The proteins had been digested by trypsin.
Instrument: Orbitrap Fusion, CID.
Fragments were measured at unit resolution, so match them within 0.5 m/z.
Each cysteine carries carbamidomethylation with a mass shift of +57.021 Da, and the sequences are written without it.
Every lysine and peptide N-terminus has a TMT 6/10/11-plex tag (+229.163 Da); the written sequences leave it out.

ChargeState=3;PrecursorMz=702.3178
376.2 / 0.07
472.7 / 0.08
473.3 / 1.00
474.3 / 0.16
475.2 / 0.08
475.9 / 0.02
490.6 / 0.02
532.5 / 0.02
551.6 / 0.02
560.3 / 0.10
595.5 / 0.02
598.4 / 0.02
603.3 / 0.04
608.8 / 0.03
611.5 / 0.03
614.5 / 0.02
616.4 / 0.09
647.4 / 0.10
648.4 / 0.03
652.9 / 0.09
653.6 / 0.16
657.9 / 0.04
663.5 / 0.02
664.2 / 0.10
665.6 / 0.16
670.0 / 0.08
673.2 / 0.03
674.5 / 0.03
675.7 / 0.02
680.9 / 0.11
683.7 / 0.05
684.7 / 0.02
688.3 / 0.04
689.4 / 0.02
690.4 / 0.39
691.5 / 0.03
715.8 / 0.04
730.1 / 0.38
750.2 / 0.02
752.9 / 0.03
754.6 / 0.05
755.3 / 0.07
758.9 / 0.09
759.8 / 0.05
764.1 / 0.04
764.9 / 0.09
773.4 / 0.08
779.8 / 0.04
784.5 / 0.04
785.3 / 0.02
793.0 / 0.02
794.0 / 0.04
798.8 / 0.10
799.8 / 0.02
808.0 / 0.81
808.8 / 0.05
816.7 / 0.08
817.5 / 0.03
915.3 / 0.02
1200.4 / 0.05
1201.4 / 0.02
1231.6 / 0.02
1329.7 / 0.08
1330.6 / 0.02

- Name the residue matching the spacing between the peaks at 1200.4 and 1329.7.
  Observed difference: 129.3. Matching residue: glutamate (E). Residue mass: 129.0.

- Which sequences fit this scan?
  EMLAS[+79.9663]DDEEESSPK
Reliability: near certain, 99%
Runners-up: none found

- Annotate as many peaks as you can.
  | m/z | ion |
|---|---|
| 376.2 | y(1) |
| 473.3 | y(2) |
| 474.3 | y(2) M+1 |
| 560.3 | y(3) |
| 603.3 | b(3) |
| 616.4 | b(9)-98^2 |
| 647.4 | y(4) |
| 648.4 | y(4) M+1 |
| 665.6 | b(9)^2 |
| 670.0 | precursor-98^3 |
| 674.5 | b(4) |
| 680.9 | b(10)-98^2 |
| 730.1 | b(10)^2 |
| 773.4 | b(11)^2 |
| 808.0 | b(12)-18^2 |
| 816.7 | b(13)-98^2 or b(12)^2 |
| 1200.4 | b(8) |
| 1201.4 | b(8) M+1 |
| 1231.6 | b(9)-98 |
| 1329.7 | b(9) |
| 1330.6 | b(9) M+1 |

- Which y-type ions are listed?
  y1, y2, y3 and y4.

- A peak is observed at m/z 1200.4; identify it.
  m/z 1200.4 corresponds to b(8), i.e. the first 8 residues (EMLASDDE), charge 1+.

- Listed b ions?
  b3, b4, b8, b9, b10 and b11.